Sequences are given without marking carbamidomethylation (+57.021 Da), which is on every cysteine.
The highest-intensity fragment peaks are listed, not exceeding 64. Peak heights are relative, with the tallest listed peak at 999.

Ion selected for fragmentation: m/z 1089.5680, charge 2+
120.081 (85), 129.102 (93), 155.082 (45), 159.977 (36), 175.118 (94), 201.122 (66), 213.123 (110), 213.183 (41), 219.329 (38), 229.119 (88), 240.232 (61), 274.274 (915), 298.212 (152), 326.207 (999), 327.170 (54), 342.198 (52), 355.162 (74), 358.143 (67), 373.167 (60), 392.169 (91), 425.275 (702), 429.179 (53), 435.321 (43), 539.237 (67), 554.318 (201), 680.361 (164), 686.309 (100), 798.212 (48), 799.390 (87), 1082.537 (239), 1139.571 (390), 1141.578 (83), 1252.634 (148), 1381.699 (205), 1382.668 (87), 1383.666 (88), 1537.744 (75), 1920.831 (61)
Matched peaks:
- 120.08: imm(F)
- 155.08: int(GP)
- 175.12: y_1
- 201.12: int(VE-CO)
- 213.12: b_2
- 229.12: int(VE)
- 298.21: a_3
- 326.21: b_3
- 392.17: y_3
- 425.28: b_4
- 539.24: y_4
- 554.32: b_5
- 680.36: b_7-H2O
- 686.31: y_5
- 799.39: y_6
- 1082.54: y_9
- 1139.57: y_10
- 1252.63: y_11
- 1381.70: y_12
Rank 1: (+27.99)-LALVESGVELGPSVLFFGCR
Chance of being right: 90%
Could also be: none found
Formula: C99H156N24O29S; Calculated monoisotopic mass: 2177.1191 Da; Matched intensity: 67%; Bond coverage: 13 of 19; Observed mass: 2177.121 Da; Residues the ladder does not order: L1-A2, S6-V8, P12-V14, G18-C19

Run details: Digested with trypsin. Measurements were performed with Q Exactive as the instrument.